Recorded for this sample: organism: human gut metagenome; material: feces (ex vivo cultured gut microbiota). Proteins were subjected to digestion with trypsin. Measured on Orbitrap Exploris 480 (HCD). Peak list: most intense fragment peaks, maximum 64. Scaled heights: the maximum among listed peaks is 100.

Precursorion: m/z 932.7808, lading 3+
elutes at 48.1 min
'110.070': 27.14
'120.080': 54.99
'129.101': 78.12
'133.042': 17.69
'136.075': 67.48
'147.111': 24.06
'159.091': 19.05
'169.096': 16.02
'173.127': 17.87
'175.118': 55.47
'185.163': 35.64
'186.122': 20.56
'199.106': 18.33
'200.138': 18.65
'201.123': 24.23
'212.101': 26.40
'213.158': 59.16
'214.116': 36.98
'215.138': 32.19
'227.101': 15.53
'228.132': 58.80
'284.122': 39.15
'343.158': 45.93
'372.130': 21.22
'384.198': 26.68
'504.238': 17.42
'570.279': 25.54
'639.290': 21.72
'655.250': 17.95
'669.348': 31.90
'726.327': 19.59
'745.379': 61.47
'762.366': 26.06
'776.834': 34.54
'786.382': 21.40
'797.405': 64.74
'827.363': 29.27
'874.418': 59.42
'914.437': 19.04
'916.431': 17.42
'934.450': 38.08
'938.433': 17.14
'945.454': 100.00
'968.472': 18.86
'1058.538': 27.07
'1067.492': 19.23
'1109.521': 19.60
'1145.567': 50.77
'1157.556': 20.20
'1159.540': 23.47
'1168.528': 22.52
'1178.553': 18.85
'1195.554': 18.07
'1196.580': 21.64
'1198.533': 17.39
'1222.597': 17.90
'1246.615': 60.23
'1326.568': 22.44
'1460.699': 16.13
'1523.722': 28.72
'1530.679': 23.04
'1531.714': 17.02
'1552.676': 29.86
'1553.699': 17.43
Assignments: 175.118 -> y1 | 504.238 -> y4 | 745.379 -> y7 | 874.418 -> y8 | 945.454 -> y9 | 1058.538 -> y10 | 1145.567 -> y11 | 1246.615 -> y12 | 1460.699 -> y14 | 384.198 -> b3 | 570.279 -> b4 | 669.348 -> b5 | 797.405 -> b6 | 1168.528 -> b9 | 726.327 -> b12++ | 284.122 -> internal-PAD | 372.130 -> internal-PNC[Carbamidomethyl] | 655.250 -> internal-PNC[Carbamidomethyl]PAD | 110.070 -> imm(H) | 120.080 -> imm(F) | 133.042 -> imm(C(cam)) | 159.091 -> imm(W)
Candidates:
* FVHWVQPNC[Carbamidomethyl]PADVTSIAEGALAEER	99%
Formula: C123H186N34O39S
Calculated mass: 2795.3337 Da
Share of listed intensity explained: 42%
Bonds covered: 15 of 24
Measured neutral mass: 2795.321 Da
Residues whose order the peaks leave open: F1-H3, P7-C9, P10-A11, G19-L21, A22-E24